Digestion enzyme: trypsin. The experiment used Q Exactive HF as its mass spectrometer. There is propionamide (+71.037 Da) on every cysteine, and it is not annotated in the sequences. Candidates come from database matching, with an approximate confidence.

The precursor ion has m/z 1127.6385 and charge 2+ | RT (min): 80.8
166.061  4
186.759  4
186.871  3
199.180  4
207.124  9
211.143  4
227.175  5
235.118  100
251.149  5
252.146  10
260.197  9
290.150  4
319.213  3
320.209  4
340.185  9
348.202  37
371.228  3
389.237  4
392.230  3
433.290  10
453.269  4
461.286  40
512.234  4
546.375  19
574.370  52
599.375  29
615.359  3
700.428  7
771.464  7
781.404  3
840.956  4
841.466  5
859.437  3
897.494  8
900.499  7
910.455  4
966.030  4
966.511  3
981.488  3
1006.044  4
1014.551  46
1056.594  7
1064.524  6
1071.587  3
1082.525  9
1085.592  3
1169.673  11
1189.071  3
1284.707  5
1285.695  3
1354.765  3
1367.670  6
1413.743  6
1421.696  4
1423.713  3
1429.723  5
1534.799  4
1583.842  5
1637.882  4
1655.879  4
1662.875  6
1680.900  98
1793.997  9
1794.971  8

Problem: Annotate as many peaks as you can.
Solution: y2 260.197, y3 389.237, y5 599.375, y6 700.428, y7 771.464, y8 900.499, y10 1056.594, y11 1169.673, y12 1284.707, y13 1413.743, y15 1583.842, y16 1680.900, y16^2 840.956, y17 1793.997, y17^2 897.494, y18^2 966.030, y19^2 1014.551, b2 227.175, b4 461.286, b5 574.370, b10 1085.592, b13 1354.765, b16 1655.879, y3-H2O 371.228, y16-H2O 1662.875, y19-NH3^2 1006.044, b16-H2O 1637.882, a2 199.180, a4 433.290, a5 546.375, int(PH-CO) 207.124, int(LP) 211.143, int(PH) 235.118, int(HL) 251.149, int(PLE) 340.185, int(LPH) 348.202, int(PLEL) 453.269, int(PGLED) 512.234, int(PHLPGL) 615.359

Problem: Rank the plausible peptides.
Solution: ILPHLPGLEDLGVEATPLELK
Match confidence: almost certain, 99%
Other contenders: none in contention

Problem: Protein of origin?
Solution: NADH dehydrogenase [ubiquinone] 1 alpha subcomplex subunit 9, mitochondrial (NDUFA9, P34943), residues 328 to 348.

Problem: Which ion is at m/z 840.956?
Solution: m/z 840.956 is due to y16^2, that is, the last 16 residues (PGLEDLGVEATPLELK), charge 2+.

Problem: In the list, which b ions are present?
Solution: b2, b4, b5, b10, b13 and b16.

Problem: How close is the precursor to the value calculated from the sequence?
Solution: The deviation from the calculated m/z of 1127.6383 is +0.2 ppm.